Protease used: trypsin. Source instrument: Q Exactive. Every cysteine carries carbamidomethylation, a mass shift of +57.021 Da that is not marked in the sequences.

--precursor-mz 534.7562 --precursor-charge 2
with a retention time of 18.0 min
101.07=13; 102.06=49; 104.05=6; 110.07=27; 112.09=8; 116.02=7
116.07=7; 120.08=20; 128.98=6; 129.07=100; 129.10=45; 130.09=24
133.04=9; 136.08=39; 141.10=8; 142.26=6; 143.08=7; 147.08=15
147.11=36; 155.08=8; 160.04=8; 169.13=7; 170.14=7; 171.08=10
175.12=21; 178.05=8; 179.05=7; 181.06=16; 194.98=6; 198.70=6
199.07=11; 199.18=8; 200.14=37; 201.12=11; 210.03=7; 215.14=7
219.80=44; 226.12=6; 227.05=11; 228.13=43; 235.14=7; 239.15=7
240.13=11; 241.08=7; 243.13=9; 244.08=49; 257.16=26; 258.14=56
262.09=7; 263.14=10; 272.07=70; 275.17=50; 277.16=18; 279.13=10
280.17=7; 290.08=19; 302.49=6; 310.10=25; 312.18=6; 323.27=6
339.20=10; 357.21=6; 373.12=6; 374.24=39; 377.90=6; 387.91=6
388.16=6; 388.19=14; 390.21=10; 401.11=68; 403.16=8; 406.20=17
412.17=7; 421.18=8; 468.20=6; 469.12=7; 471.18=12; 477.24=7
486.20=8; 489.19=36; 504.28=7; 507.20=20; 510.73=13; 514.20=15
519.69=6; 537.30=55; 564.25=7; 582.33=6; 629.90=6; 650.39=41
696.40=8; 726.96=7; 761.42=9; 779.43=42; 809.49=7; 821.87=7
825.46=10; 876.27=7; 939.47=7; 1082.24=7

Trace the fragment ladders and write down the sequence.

Precursor m/z 534.7562 at 2+ works out to 1067.498 Da neutral mass.

y ions: C-terminus first, starting mass water plus a proton (19.018):
y1 147.11: +128.09 = K
y2 275.17: +128.06 = Q
y3 374.24: +99.07 = V
y4 537.30: +163.06 = Y
y5 650.39: +113.09 = L/I
y6 779.43: +129.04 = E
y7 939.47: +160.04 = C(+57.02)
Spacing between the final y ion and MH+: 129.04 = E

Record: peptide ECELYVQK, matched; mass 1067.496 Da, calculated. Caveat: nothing in these steps tells L from I.

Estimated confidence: 99%
Ion assignments:
| m/z | ion |
|---|---|
| 147.11 | y1 |
| 275.17 | y2 |
| 374.24 | y3 |
| 537.30 | y4 |
| 650.39 | y5 |
| 779.43 | y6 |
| 939.47 | y7 |
| 290.08 | b2 |
| 129.10 | y1-H2O |
| 130.09 | y1-NH3 |
| 257.16 | y2-H2O |
| 258.14 | y2-NH3 |
| 357.21 | y3-NH3 |
| 761.42 | y6-H2O |
| 272.07 | b2-H2O |
| 401.11 | b3-H2O |
| 514.20 | b4-H2O |
| 102.06 | a1 |
| 262.09 | a2 |
| 388.19 | int(ELY-H2O) |
| 403.16 | int(CEL) |
| 406.20 | int(ELY) |
| 504.28 | int(LYVQ) |
| 101.07 | imm. Q |
| 133.04 | imm. C(cam) |
| 136.08 | imm. Y |